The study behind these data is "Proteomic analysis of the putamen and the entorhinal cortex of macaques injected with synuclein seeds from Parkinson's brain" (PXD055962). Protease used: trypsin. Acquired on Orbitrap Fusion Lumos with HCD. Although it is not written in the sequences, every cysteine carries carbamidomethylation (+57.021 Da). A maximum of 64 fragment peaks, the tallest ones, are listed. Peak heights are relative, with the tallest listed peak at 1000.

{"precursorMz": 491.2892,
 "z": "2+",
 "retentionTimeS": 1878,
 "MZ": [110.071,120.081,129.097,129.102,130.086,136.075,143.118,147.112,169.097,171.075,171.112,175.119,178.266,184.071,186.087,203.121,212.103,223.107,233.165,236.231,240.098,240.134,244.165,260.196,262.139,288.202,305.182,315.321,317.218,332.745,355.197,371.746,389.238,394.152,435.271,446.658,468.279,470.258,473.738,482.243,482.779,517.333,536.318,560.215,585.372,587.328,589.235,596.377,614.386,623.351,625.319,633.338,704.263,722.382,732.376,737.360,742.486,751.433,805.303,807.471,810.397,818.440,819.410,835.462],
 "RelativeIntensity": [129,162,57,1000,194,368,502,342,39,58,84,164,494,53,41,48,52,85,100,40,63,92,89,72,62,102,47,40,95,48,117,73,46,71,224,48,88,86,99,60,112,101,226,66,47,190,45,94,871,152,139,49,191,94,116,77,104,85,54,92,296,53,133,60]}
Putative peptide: (-17.03)-QQKPSLGIK
Certainty: high, 99%
Next best: none
Calculated mass: 980.5655 Da
Protein: Ankyrin 2 (ANK2, A0A2I3MZ30)
Protein positions: 1701-1709
Measured neutral mass: 980.564 Da
Peak annotations:
y1-H2O: 129.10
y1-NH3: 130.09
y1: 147.11
a2: 212.10
b2: 240.10
y2: 260.20
y3: 317.22
int PSLG: 355.20
y7++: 371.75
int PSLGI: 468.28
precursor-NH3++: 482.78
y5: 517.33
y6-H2O: 596.38
y6: 614.39
b7: 722.38
y7: 742.49
a8: 807.47
b8-NH3: 818.44
b8: 835.46
Apparently also in the isolation window: SGSHGYDM(+15.99)STFIR, 3+, precursor 491.88. Ions: y1 175.12, y2 288.20, y3 435.27, y4 536.32, b6 589.24, y5 623.35, b7 704.26